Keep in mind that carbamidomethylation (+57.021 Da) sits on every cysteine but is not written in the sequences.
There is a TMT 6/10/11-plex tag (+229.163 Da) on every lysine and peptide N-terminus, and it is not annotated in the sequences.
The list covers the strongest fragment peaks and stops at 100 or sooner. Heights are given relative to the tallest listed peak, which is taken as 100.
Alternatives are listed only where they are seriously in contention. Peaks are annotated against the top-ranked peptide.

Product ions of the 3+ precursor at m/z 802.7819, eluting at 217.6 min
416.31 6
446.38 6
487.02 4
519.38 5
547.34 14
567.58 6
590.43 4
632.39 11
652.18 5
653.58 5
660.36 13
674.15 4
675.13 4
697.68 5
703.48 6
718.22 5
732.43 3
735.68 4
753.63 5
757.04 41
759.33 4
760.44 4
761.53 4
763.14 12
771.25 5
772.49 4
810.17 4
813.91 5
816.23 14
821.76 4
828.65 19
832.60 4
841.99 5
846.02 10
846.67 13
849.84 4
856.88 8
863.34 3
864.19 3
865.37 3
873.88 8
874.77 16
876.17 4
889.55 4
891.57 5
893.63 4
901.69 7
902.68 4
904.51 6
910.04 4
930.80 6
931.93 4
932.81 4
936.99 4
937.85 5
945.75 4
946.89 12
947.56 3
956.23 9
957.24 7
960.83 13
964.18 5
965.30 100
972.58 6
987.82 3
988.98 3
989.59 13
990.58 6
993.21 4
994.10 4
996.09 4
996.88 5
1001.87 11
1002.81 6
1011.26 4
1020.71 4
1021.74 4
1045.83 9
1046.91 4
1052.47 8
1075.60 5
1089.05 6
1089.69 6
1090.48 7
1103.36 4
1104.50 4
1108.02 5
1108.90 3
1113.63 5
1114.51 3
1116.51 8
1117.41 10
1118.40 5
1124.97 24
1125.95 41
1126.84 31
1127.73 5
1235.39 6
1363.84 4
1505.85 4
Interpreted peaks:
- y5, 891.57
- y9, 1363.84
- y11, 1505.85
- y15^2+, 996.09
- y16^2+, 1045.83
- b2, 416.31
- b3, 547.34
- b4, 660.36
- b7, 972.58
- b14^2+, 1001.87
- a3, 519.38
- b16^2+ or y7-NH3, 1116.51
Proposed sequence: SVMLQIAATELEKEE[Methyl]SR [0.60]; else SVMLQIAATELEKE[Methyl]ESR [0.25]
The peaks do not settle the modification site.

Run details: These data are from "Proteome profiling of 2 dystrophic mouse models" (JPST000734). The biological source of the sample is Mus musculus. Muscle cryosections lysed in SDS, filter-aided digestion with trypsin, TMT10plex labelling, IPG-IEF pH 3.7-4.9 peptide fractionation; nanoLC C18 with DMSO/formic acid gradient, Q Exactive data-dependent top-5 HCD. Recorded for this sample: strain: C57BL/6 background; material: tibialis anterior muscle; health: mixed: healthy and Duchenne muscular dystrophy models; time: 16 weeks of age; multiplexed genotypes: wild type, mdx, mdx52 (3 mice each). Enzymatic digestion was performed using trypsin. Spectra from Q Exactive, fragmentation method CID. Fragment m/z values are accurate only to about 0.5.